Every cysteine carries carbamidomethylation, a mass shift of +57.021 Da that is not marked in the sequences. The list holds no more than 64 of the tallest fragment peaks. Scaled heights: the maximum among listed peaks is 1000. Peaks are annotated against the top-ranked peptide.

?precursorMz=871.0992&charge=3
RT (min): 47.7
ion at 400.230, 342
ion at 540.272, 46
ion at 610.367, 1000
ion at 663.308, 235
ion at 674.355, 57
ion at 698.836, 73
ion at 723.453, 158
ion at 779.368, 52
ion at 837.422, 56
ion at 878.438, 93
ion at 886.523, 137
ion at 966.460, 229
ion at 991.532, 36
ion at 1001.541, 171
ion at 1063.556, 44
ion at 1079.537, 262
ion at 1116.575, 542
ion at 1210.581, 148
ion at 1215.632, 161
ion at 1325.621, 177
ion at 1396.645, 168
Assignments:
y3 +PQR: 400.230
y5 +PI: 610.367
y6 +I: 723.453
y7 +Y: 886.523
y8 +D: 1001.541
y9 +D: 1116.575
y10 +V: 1215.632
b5: 674.355
b6 +Y: 837.422
b7 +E: 966.460
b8 +L: 1079.537
b8^2+: 540.272
b9 +M: 1210.581
b10 +D: 1325.621
b10^2+: 663.308
b11 +A: 1396.645
b11^2+: 698.836
Top candidate: W[+31.9898]VDKIYELMDAVDDYIPIPQR [strong, 85%] / none of these [very weak, 15%]
Calculated monoisotopic mass: 2610.2676 Da
Precursor error: +3.1 ppm
Bonds covered: 13 of 20
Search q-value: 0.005
Residues whose order the peaks leave open: W1-I5, P17-I18, P19-R21

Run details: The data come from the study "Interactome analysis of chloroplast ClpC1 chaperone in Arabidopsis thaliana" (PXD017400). The origin of the sample is Arabidopsis thaliana. Strep-Tactin XT affinity purification, SDS-PAGE, 6 gel slices per lane, in-gel trypsin digestion, nanoLC C18 100 min gradient, Q Exactive data-dependent MS/MS. The sample: material: rosette leaf, StrepTactin affinity eluate. Digestion: trypsin. The instrument in this experiment was Q Exactive.